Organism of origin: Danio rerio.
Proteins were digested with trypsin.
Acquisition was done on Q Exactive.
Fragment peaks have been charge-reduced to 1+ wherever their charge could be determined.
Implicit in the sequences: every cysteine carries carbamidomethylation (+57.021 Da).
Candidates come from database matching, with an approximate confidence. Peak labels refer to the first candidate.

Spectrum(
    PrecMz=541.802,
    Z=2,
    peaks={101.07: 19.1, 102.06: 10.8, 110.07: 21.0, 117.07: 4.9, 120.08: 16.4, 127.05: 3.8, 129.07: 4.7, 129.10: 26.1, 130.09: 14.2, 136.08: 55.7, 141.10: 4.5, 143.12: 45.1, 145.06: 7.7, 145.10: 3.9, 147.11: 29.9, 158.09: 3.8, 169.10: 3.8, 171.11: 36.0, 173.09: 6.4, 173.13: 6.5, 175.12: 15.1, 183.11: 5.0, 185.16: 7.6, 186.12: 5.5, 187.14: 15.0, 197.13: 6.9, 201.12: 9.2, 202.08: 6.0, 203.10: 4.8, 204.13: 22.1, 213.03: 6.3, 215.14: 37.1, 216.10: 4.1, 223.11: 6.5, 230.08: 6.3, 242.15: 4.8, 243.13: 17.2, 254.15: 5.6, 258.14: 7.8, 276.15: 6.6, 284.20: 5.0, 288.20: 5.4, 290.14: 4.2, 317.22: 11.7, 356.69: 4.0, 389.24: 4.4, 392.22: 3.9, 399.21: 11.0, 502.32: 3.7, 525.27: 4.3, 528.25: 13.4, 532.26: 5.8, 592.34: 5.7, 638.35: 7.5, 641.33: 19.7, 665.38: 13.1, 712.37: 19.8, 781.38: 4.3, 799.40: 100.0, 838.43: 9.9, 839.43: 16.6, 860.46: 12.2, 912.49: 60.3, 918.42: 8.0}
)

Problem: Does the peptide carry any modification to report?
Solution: No modifications to list.

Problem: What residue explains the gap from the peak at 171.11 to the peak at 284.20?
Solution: Gap: 113.09 | Match: leucine or isoleucine (L/I) | Residue mass: 113.08

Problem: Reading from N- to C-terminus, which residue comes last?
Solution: R = arginine.

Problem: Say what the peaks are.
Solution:
m/z 175.12: y1 +R
m/z 399.21: y3 +HS
m/z 528.25: y4 +E
m/z 641.33: y5 +L
m/z 712.37: y6 +A
m/z 356.69: y6²⁺
m/z 799.40: y7 +S
m/z 912.49: y8 +I
m/z 171.11: b2 +AV
m/z 284.20: b3 +I
m/z 158.09: y1-NH3
m/z 143.12: a2
m/z 173.13: int(IS-CO)
m/z 183.11: int(IS-H2O)
m/z 201.12: int(IS)
m/z 215.14: int(LE-CO)
m/z 243.13: int(LE)
m/z 102.06: E immonium
m/z 110.07: H immonium

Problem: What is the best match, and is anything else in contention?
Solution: {"AVISALEHSR": "99%"}

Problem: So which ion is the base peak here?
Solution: Identity of m/z 799.40: y7 - the last 7 residues (SALEHSR), charge 1+.

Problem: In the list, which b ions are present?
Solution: b2 and b3.